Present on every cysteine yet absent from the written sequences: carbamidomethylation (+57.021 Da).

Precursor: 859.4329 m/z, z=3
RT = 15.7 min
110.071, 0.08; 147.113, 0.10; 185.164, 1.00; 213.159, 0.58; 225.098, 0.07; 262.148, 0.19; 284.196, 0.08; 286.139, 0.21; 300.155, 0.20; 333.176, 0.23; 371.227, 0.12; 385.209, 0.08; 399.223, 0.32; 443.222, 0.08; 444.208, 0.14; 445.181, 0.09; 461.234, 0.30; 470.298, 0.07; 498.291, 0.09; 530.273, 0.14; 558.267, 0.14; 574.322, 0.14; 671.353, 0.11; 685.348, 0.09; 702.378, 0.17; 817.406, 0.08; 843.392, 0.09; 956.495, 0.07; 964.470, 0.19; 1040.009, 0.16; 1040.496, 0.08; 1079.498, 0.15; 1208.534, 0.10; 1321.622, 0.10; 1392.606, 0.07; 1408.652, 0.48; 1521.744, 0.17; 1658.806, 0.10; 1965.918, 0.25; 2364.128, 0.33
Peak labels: 147.11: y1 +K; 333.18: y3 +AD; 461.23: y4 +Q; 574.32: y5 +I; 702.38: y6 +Q; 817.41: y7 +D; 964.47: y8 +F; 1079.50: y9 +D; 1208.53: y10 +E; 1321.62: y11 +L; 1408.65: y12 +S; 1521.74: y13 +L; 1658.81: y14 +H; 1965.92: y17 +GYS; 1040.01: y18²⁺ +L; 2364.13: y21 +ADV; 213.16: b2 +VL; 284.20: b3 +A; 399.22: b4 +D; 498.29: b5 +V; 443.22: y4-H2O; 444.21: y4-NH3; 685.35: y6-NH3; 185.16: a2; 371.23: a4; 470.30: a5; 225.10: internal SH; 286.14: internal ADV; 300.16: internal LAD; 385.21: internal DVLG; 445.18: internal GYSH; 110.07: immonium H
Best match: VLADVLGYSHLSLEDFDQIQADK
Conf.: 0.99
Also possible: none found
Formula: C115H178N28O39 | Calculated mass: 2575.2806 Da | Precursor mass error: -1.4 ppm | Explained intensity: 88% | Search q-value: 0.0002 | Neutral mass: 2575.277 Da

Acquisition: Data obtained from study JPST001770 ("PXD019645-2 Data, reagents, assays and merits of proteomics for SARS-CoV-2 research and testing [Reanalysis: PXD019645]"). The study provides deep-scale proteomes of cell lines used in SARS-CoV-2 research (Calu-3, Caco-2, ACE2-transfected A549 and Vero E6) and follows proteome changes in Vero E6 cells on viral infection. It also builds spectral libraries for DIA and PRM assays of SARS-CoV-2 proteins. For digestion, trypsin was used. Data were collected on Orbitrap Fusion Lumos.